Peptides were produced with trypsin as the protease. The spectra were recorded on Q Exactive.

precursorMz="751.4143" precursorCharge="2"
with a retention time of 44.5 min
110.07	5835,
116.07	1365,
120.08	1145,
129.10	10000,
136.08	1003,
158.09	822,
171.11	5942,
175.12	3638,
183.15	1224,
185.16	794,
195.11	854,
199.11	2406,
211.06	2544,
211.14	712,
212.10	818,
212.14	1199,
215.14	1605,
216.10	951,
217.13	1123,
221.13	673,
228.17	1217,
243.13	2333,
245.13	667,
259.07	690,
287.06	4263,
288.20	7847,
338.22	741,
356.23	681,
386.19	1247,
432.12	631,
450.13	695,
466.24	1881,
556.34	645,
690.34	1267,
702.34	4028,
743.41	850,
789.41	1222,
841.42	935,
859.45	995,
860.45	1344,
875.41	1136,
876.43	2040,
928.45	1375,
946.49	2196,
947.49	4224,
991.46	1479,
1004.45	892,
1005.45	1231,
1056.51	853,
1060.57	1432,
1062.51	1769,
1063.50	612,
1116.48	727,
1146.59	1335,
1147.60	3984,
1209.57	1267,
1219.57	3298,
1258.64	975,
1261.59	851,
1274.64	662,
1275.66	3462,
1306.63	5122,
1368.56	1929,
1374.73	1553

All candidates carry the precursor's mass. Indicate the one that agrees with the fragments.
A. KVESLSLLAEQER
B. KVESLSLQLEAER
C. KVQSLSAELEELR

Option C, KVQSLSAELEELR. Matched b and y ions per candidate: 3 for A, 3 for B and 7 for C.

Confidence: firm
Fragment annotation:
158.09  y1-NH3
175.12  y1
211.14  b2-NH3
228.17  b2
288.20  y2
338.22  b3-H2O
356.23  b3
556.34  b5
859.45  y7
1146.59  y10